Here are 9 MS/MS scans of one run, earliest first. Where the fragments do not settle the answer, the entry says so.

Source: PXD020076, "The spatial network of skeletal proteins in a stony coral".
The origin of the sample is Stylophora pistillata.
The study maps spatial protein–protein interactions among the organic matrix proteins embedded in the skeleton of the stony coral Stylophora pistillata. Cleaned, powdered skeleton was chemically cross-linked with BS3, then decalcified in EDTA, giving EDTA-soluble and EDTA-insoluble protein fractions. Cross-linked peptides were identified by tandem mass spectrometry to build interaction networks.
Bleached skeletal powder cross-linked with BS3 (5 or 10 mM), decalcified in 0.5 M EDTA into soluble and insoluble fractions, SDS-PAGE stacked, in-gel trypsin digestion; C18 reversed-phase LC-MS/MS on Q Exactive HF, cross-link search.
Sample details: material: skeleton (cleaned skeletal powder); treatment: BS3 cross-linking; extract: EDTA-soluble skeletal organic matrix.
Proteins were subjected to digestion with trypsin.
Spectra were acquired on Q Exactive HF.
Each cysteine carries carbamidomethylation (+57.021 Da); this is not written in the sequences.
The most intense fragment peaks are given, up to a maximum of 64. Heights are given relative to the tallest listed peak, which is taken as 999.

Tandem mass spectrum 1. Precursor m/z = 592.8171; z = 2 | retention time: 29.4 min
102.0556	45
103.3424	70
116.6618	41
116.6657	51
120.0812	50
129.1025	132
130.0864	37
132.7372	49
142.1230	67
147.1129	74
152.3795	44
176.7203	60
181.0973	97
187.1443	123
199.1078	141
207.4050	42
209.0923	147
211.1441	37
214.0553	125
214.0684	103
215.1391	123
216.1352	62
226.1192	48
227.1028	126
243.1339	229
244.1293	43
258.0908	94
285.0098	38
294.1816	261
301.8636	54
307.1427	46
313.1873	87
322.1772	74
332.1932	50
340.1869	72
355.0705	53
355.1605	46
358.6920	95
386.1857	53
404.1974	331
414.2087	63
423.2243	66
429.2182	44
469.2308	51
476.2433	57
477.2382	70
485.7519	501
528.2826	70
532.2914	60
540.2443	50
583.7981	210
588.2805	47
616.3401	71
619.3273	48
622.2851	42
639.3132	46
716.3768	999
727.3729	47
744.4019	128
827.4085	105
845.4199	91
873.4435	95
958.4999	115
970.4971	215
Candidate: LTPEQNAVANK
How sure: 95%
Precursor mass error: -0.0 ppm; Matched intensity: 33%; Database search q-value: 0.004; Protein match: C3/C5 convertase (C3, A0A2B4SDG2); Residues: 1309-1319; Taxon: Stylophora pistillata; Neutral mass: 1183.620 Da
Annotation:
485.7519: y9(2+)
294.1816: b3-18
970.4971: y9
129.1025: y1-18
744.4019: y7
187.1443: a2
215.1391: b2
873.4435: y8
147.1129: y1
616.3401: y6
477.2382: y9-17(2+)
423.2243: b4-18
332.1932: y3
540.2443: internal PEQNA
727.3729: y7-17
639.3132: internal PEQNAV
355.1605: internal PEQ
102.0556: imm E
244.1293: y2-17
130.0864: y1-17

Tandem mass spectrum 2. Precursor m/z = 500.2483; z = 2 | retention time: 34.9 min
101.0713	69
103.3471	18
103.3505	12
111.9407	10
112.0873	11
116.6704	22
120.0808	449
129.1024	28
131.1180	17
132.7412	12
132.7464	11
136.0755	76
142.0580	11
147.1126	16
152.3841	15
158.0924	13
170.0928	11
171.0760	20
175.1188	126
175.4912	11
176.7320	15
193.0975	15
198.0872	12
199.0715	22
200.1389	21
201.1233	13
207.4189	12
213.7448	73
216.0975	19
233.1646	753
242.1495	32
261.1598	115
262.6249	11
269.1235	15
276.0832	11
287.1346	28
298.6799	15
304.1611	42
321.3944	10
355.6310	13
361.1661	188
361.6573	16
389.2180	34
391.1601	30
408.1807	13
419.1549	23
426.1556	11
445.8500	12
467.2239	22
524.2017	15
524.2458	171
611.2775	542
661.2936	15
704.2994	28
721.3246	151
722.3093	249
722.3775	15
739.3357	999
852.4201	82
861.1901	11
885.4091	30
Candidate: FIQSGYER
How sure: 98%
Precursor mass error: -0.1 ppm; Matched intensity: 87%; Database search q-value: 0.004; Protein match: C3/C5 convertase (C3, A0A2B4SDG2); Residues: 1886-1893; Taxon: Stylophora pistillata; Neutral mass: 998.482 Da
Annotation:
739.3357: y6
233.1646: a2
611.2775: y5
120.0808: imm F
722.3093: y6-17
361.1661: y6-18(2+)
524.2458: y4
721.3246: y6-18
175.1188: y1
261.1598: b2
852.4201: y7
136.0755: imm Y
101.0713: imm Q
304.1611: y2
389.2180: b3
242.1495: internal IQ
287.1346: y2-17
467.2239: y3
216.0975: internal QS
361.6573: y6-17(2+)
158.0924: y1-17
198.0872: internal QS-18
112.0873: imm R-17
262.6249: y4(2+)

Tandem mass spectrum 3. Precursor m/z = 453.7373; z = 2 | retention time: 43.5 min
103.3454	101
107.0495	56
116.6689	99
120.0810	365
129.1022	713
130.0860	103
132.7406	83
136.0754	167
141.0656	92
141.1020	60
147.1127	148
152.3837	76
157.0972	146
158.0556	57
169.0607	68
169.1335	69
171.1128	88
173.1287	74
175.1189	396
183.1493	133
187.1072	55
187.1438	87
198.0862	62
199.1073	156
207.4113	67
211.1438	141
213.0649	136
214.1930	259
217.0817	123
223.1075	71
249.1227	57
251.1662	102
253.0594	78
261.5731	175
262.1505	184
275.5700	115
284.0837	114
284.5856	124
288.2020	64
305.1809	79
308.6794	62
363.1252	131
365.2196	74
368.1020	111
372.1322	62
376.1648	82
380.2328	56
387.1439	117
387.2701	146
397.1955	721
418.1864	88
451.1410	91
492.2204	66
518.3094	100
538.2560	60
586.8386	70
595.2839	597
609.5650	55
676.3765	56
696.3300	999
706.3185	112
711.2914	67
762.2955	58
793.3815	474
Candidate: LPTGFESR
How sure: 90%
Precursor mass error: -0.7 ppm; Matched intensity: 45%; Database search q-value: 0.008; Protein match: UPF0577 protein KIAA1324-like (AWC38_SpisGene5271, A0A2B4SJ47); Residues: 105-112; Taxon: Stylophora pistillata; Neutral mass: 905.460 Da
Annotation:
696.3300: y6
397.1955: y7(2+)
595.2839: y5
793.3815: y7
175.1189: y1
120.0810: imm F
262.1505: y2
199.1073: internal PT
211.1438: b2
183.1493: a2
217.0817: internal ES
171.1128: internal PT-28
538.2560: y4

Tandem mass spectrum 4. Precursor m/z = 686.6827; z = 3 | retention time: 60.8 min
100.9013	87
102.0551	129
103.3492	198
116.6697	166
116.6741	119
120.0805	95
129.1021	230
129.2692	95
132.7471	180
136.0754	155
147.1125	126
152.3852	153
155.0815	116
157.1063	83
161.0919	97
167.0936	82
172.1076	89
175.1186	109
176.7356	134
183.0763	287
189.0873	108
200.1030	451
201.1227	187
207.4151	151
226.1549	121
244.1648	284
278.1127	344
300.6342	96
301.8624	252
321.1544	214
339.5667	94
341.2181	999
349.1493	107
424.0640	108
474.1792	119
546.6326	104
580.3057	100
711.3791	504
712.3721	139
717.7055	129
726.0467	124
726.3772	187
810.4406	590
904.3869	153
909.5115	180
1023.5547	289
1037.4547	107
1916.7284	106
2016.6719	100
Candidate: TSSSETTVEINVVNQQPPK
How sure: 90%
Precursor mass error: -0.7 ppm; Matched intensity: 44%; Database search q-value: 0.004; Protein match: Protocadherin fat-like protein (M1SUQ8); Residues: 973-991; Taxon: Stylophora pistillata; Neutral mass: 2057.026 Da
Annotation:
341.2181: y3
810.4406: y7
711.3791: y6
1023.5547: y9
244.1648: y2
129.1021: y1-18
909.5115: y8
904.3869: b9-18
102.0551: imm E
147.1125: y1
226.1549: y2-18
474.1792: b5-18
189.0873: b2
580.3057: y5-17
161.0919: a2

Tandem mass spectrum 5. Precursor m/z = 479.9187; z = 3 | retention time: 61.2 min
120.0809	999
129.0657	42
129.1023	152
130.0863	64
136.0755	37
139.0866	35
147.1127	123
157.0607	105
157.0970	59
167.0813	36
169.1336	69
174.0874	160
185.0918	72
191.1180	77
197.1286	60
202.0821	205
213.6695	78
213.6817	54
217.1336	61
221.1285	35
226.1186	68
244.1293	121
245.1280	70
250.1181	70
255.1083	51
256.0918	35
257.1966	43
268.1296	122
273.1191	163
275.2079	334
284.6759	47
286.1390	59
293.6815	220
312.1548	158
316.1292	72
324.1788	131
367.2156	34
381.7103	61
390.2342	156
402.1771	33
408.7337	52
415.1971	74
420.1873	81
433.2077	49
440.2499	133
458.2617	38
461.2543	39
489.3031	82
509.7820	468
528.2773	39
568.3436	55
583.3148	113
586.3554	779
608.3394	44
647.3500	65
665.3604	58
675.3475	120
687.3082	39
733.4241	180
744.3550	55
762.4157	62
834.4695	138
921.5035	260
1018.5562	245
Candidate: no peptide assigned
Neutral mass: 1436.734 Da

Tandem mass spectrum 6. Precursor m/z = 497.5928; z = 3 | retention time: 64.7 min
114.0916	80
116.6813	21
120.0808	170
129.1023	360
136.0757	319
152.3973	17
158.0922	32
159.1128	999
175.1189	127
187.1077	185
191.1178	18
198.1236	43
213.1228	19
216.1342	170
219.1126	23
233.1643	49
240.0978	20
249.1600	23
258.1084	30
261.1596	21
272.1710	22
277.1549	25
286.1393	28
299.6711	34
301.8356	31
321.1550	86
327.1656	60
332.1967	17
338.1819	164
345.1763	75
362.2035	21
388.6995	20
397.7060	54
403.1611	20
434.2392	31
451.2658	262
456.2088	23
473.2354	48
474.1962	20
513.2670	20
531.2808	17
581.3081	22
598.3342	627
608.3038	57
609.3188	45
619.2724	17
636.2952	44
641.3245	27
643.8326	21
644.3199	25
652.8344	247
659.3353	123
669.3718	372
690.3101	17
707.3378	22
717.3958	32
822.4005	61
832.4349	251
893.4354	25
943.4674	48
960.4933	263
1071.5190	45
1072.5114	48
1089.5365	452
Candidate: SVSKEQYAFLYR
How sure: 99%
Precursor mass error: +0.0 ppm; Matched intensity: 86%; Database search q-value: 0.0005; Protein match: Deoxyribonuclease gamma (DNASE1L3, A0A2B4STH0); Residues: 154-165; Taxon: Stylophora pistillata; Neutral mass: 1489.757 Da
Annotation:
159.1128: a2
598.3342: y4
1089.5365: y8
669.3718: y5
136.0757: imm Y
960.4933: y7
451.2658: y3
832.4349: y6
652.8344: y10(2+)
187.1077: b2
120.0808: imm F
216.1342: internal SK
338.1819: y2
175.1189: y1
659.3353: b6
321.1550: y2-17
345.1763: internal SKE
822.4005: b7
327.1656: internal SKE-18
233.1643: internal FL-28
1072.5114: y8-17
473.2354: internal SKEQ
943.4674: y7-17
609.3188: y9(2+)
1071.5190: y8-18
198.1236: internal SK-18
299.6711: y4(2+)
158.0922: y1-17
434.2392: y3-17
258.1084: internal EQ
641.3245: b6-18
893.4354: b8
277.1549: internal LY
644.3199: y10-17(2+)
219.1126: internal AF
249.1600: internal LY-28
581.3081: y4-17
261.1596: internal FL
643.8326: y10-18(2+)
513.2670: b5-18
240.0978: internal EQ-18
191.1178: internal AF-28
531.2808: b5
332.1967: internal AFL

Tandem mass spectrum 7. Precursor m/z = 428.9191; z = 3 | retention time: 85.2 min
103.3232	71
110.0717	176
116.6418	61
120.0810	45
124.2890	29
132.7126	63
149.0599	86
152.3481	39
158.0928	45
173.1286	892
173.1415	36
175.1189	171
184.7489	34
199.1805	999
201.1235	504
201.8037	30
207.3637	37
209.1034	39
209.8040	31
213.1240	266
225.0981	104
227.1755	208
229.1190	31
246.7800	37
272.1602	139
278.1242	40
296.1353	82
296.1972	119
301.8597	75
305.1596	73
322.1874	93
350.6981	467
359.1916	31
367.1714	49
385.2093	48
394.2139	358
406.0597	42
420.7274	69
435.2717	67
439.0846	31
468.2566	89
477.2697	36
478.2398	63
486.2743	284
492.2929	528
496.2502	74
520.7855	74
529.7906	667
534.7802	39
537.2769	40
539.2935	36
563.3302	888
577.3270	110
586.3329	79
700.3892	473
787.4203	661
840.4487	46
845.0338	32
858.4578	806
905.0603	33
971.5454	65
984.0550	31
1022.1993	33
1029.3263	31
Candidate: LLSLASHAGLFR
How sure: 99%
Precursor mass error: +0.4 ppm; Matched intensity: 86%; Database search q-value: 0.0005; Protein match: Frizzled-4 (Fzd4, A0A2B4SXW0); Residues: 637-648; Taxon: Stylophora pistillata; Neutral mass: 1283.735 Da
Annotation:
199.1805: a2
173.1286: internal LS-28
563.3302: y5
858.4578: y8
529.7906: y10(2+)
787.4203: y7
492.2929: y4
201.1235: internal LS
700.3892: y6
350.6981: y6(2+)
394.2139: y7(2+)
486.2743: y9(2+)
227.1755: b2
110.0717: imm H
175.1189: y1
272.1602: internal SLA
296.1972: b3-18
577.3270: y11-18(2+)
225.0981: internal SH
322.1874: y2
296.1353: internal ASH
586.3329: y11(2+)
520.7855: y10-18(2+)
305.1596: y2-17
420.7274: y8-18(2+)
435.2717: y3
971.5454: y9
367.1714: internal ASHA
385.2093: y7-18(2+)
840.4487: y8-18
120.0810: imm F
158.0928: y1-17
278.1242: internal ASH-18
209.1034: internal HA
477.2697: y9-18(2+)
359.1916: internal SLAS

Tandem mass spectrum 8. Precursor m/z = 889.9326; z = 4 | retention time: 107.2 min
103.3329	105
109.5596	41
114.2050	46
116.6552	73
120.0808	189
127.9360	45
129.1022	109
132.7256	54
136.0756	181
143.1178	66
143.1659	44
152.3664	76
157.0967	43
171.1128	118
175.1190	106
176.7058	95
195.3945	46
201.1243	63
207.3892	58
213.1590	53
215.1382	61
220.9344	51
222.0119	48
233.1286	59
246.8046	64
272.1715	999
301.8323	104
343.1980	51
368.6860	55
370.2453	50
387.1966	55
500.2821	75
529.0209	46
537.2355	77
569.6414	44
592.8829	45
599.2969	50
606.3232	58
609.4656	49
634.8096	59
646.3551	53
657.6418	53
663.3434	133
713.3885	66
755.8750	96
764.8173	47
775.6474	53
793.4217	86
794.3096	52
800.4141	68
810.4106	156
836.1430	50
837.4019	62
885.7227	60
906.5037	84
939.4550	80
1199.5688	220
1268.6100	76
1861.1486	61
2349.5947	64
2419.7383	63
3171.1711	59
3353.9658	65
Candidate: VAAIDKDVGPNAELEYTITAGNDPYEFYIDPR
How sure: 90%
Precursor mass error: -0.9 ppm; Matched intensity: 50%; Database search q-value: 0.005; Protein match: Cadherin-like protein (M1TA87); Residues: 110-141; Taxon: Stylophora pistillata; Neutral mass: 3555.701 Da
Annotation:
272.1715: y2
1199.5688: y9
120.0808: imm F
136.0756: imm Y
810.4106: y6
663.3434: y5
171.1128: b2
129.1022: internal VG-28
175.1190: y1
939.4550: y7
537.2355: internal PYEF
500.2821: y4
713.3885: b7
143.1178: a2
215.1382: internal TI
387.1966: y3
343.1980: internal KDV
157.0967: internal VG

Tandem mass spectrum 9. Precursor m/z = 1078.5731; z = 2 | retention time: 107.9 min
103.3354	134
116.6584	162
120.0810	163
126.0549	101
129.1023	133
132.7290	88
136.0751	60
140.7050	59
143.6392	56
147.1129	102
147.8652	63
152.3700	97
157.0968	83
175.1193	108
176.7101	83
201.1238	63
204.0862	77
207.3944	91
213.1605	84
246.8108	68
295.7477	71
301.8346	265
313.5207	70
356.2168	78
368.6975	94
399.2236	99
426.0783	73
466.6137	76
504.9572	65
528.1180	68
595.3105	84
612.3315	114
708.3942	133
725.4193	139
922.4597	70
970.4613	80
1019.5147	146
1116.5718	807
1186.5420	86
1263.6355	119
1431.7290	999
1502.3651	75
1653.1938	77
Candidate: GVIELNVPAFPPPTYEWVK
How sure: 90%
Precursor mass error: -1.7 ppm; Matched intensity: 56%; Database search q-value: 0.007; Protein match: Neural cell adhesion molecule 1 (Ncam1, A0A2B4S6H3); Residues: 155-173; Taxon: Stylophora pistillata; Neutral mass: 2155.132 Da
Annotation:
1431.7290: y12
1116.5718: y9
120.0810: imm F
1019.5147: y8
725.4193: b7
708.3942: b7-17
129.1023: a2
1263.6355: y10
147.1129: y1
399.2236: b4
213.1605: internal VI
157.0968: b2
356.2168: internal IEL
922.4597: y7
136.0751: imm Y